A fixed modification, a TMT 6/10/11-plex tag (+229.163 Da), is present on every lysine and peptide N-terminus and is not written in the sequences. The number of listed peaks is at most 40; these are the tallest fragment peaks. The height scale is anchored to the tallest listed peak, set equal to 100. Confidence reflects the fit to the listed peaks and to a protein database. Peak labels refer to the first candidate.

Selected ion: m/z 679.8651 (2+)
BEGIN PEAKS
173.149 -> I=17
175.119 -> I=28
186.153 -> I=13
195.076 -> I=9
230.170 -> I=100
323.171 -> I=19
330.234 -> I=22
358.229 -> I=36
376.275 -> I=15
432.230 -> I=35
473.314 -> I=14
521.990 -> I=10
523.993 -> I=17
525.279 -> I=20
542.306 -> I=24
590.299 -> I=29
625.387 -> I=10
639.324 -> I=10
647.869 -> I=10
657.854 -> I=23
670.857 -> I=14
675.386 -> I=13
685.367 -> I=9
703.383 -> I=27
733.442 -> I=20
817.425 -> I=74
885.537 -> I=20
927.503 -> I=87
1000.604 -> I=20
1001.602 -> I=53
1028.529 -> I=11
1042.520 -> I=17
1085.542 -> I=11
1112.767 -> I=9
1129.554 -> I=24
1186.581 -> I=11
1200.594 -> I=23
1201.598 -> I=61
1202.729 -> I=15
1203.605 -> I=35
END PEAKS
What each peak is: 175.12 = y1; 542.31 = y5; 927.50 = y9; 1042.52 = y10; 432.23 = b2; 590.30 = b4; 703.38 = b5; 817.43 = b6; 1028.53 = b8; 1085.54 = b9; 525.28 = y5-17; 639.32 = y6-17; 685.37 = b5-18; 675.39 = a5; 670.86 = p-18^2; 230.17 = intact tag
Sequence: SDGTLNPNGVR
Confidence: high
Formula: C53[13C]4H96N17[15N]O20
Backbone bonds with an ion: 8 of 10
Precursor neutral mass: 1357.716 Da
Stretches of unproven order: G3-T4, P7-N8

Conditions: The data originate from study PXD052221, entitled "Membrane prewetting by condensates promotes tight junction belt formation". The sample comes from Canis lupus familiaris. Time-resolved APEX2 proximity proteomics of ZO-1 in MDCK-II cells after a calcium switch, to follow how tight junction composition changes during belt assembly. Samples are compared with the calcium-depleted state (time zero) using TMT10plex labelling. Proteolysis: trypsin. Instrument: Orbitrap Fusion Lumos.